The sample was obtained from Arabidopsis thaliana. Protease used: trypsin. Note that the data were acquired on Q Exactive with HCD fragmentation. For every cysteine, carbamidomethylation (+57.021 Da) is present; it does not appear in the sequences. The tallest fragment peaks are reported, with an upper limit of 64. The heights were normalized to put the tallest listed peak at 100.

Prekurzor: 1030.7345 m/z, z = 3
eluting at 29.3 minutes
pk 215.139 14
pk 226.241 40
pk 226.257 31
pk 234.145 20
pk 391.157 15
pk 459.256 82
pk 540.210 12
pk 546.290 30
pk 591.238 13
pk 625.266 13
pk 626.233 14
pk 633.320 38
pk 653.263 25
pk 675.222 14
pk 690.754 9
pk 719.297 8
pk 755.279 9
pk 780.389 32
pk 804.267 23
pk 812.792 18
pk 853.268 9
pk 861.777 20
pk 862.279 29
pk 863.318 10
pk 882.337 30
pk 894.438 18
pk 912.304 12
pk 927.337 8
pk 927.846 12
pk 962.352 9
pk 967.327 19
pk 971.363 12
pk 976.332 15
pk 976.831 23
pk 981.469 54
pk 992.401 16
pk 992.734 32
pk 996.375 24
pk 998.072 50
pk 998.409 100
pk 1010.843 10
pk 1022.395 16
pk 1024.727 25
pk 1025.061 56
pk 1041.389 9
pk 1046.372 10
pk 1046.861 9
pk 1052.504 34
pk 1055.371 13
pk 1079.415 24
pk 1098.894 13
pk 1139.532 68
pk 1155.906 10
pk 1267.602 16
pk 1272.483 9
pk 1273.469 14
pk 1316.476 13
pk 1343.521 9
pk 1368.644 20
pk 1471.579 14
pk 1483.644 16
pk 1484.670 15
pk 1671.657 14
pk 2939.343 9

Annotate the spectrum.
y_2 at 234.15, y_4 at 459.26, y_5 at 546.29, y_6 at 633.32, y_7 at 780.39, y_8 at 894.44, y_9 at 981.47, y_10 at 1052.50, y_11 at 1139.53, y_12 at 1267.60, y_13 at 1368.64, b_5 at 653.26, b_7 at 882.34, b_8 at 996.38, b_11^2 at 675.22, b_13^2 at 804.27, b_14^2 at 861.78, b_15^2 at 912.30, b_16^2 at 976.33, b_18^2 at 1055.37, b_19^2 at 1098.89, b_20^2 at 1155.91, b_23^2 at 1316.48, b_9-H3PO4 at 1079.42, b_9-H3PO4^2 at 540.21, b_11-H3PO4^2 at 626.23, b_12-H3PO4^2 at 690.75, b_13-H3PO4^2 at 755.28, b_14-H3PO4^2 at 812.79, b_14-NH3^2 at 853.27, b_15-H3PO4^2 at 863.32, b_16-H3PO4^2 at 927.34, b_16-H2O^2 at 967.33, b_17-H2O^2 at 1010.84, b_18-H2O^2 at 1046.37, b_18-NH3^2 at 1046.86, a_5 at 625.27, parent-H3PO4^3 at 998.07, parent-H2O^3 at 1024.73, parent-NH3^3 at 1025.06, b_14^2 M+1 at 862.28, b_16-H3PO4^2 M+1 at 927.85, b_16^2 M+1 at 976.83, parent-H3PO4^3 M+1 at 998.41

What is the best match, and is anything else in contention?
{"HRDEDNDNT[Phospho]GDEEDTQSASNFSSPQSK": 0.99}
Another precursor seems to contribute: SPCAPSEGGEDGGAAQAEGGSGN, 2+, precursor 1031.40. Ions: y_5 at 391.16, y_7 at 591.24, y_8 at 719.30, b_14 at 1272.48, b_15 at 1343.52, b_16 at 1471.58, b_18 at 1671.66